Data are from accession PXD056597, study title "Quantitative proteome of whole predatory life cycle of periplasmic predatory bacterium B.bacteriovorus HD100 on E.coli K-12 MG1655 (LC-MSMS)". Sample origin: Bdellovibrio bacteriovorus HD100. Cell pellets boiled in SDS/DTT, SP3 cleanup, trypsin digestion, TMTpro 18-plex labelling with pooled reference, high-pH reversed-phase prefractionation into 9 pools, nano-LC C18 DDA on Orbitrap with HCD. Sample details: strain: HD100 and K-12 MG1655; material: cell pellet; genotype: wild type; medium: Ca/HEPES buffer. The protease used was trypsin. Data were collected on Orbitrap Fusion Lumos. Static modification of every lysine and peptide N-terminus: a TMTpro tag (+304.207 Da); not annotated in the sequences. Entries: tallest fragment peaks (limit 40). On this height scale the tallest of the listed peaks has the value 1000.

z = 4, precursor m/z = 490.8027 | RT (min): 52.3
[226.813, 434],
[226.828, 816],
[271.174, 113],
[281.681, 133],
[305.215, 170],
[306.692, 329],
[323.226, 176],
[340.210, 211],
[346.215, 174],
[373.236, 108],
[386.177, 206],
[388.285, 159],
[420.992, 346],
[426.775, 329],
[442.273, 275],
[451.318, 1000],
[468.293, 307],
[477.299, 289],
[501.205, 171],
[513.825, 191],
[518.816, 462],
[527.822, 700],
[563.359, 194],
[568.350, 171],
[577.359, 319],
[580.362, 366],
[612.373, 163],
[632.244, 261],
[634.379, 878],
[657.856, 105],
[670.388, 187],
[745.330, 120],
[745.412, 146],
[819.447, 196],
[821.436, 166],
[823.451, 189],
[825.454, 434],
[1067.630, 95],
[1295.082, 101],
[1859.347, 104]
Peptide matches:
1. DKTTVNLEK [very high]
Mods: only the fixed ones
Chemical formula: C68[13C]21H153N15[15N]6O26
Mass error: -0.3 ppm
Bond coverage: 7 of 8
Order not fixed by the main ion series: D1-K2
Peak assignments: y_1 451.318; b_6^2+ 634.379; b_4^2+ 527.822; b_4-18^2+ 518.816; y_2 580.362; b_2^2+ 426.775; b_5^2+ 577.359; b_3-18^2+ 468.293; b_3^2+ 477.299; b_5-18^2+ 568.350; cleaved tag 305.215; y_2-18^2+ 281.681